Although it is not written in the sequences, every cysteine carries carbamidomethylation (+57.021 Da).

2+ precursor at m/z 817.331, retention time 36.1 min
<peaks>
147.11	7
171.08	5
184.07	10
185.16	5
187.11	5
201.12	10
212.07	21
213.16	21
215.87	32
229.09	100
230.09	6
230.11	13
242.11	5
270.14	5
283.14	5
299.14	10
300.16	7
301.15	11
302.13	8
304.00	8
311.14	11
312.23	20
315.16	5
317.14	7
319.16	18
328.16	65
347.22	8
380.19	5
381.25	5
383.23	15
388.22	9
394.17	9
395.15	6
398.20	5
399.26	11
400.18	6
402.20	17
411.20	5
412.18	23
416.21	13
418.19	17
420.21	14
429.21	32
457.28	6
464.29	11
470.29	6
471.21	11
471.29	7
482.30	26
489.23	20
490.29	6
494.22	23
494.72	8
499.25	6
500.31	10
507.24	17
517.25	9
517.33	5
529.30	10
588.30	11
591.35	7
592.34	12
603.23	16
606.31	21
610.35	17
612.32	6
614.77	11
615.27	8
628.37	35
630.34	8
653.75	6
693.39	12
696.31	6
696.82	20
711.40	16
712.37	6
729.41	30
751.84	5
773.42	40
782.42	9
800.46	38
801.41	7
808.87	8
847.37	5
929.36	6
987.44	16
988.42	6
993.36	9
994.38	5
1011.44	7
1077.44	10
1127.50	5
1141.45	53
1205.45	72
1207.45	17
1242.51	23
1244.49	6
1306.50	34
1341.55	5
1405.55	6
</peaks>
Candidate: NNVTPDMM[Oxidation]EEM[Oxidation]YK - 35%; else NNVTPDM[Oxidation]MEEM[Oxidation]YK - 30%; else NNVTPDM[Oxidation]M[Oxidation]EEMYK - 20%
Assigned peaks (best match): 147.11 -> y1; 993.36 -> y7; 1205.45 -> y9; 603.23 -> y9(2+); 1306.50 -> y10; 653.75 -> y10(2+); 1405.55 -> y11; 229.09 -> b2; 328.16 -> b3; 429.21 -> b4; 1141.45 -> y9-64; 1242.51 -> y10-64; 212.07 -> b2-17; 311.14 -> b3-17; 411.20 -> b4-18; 412.18 -> b4-17; 300.16 -> a3; 315.16 -> internal NVT

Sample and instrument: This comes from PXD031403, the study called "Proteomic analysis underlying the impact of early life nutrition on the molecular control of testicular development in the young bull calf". Material from Bos taurus was analysed. Experimental condition: material: testes parenchyma. The digest was prepared with trypsin. Instrument: Q Exactive (fragmentation by HCD).